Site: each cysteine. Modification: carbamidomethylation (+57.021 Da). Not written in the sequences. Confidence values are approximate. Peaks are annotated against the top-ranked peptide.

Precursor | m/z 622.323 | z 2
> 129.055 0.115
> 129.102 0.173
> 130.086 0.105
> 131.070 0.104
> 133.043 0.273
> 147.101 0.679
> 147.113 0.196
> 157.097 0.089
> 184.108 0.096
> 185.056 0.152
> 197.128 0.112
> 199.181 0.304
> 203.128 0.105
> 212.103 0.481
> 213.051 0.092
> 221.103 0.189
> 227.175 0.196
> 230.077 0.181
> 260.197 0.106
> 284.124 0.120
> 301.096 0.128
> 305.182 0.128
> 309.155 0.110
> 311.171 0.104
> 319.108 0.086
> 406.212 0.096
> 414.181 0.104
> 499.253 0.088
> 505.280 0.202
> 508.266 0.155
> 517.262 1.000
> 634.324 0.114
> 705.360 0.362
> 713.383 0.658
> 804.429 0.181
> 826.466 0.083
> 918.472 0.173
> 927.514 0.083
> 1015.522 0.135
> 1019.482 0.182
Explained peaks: y1 = 147.113, y3 = 305.182, y5 = 517.262, y7 = 713.383, y8 = 826.466, y9 = 927.514, b2 = 157.097, y1-NH3 = 130.086, y5-H2O = 499.253, a2 = 129.102, internal-PDA = 284.124, internal-GCT-H2O = 301.096, internal-GCT = 319.108, Imm-C(cam) = 133.043
Peptide: VGCTLPVPDASK
How sure: 0.99
Modified residues: only the fixed ones | Elemental formula: C53H90N14O18S | Calculated mass: 1242.6278 Da | Intensity explained: 40% | Taxon: Chlamydomonas reinhardtii | Residues the ladder does not order: V1-G2, P6-V7, P8-D9, A10-S11
Looks chimeric with: DNPNVAENMLK, charge 2, m/z 622.80; its peaks: b2 = 230.077, y2 = 260.197, y4 = 505.280, y5 = 634.324, y6 = 705.360, y7 = 804.429, y8 = 918.472, y9 = 1015.522

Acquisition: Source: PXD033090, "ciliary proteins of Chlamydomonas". Source organism: Chlamydomonas reinhardtii. Conditions of this sample: strain: 21gr (CC-1690, mt+); genotype: wild type; material: cilia. The protease here was trypsin. Fragmentation was carried out by HCD, with Q Exactive HF as the instrument.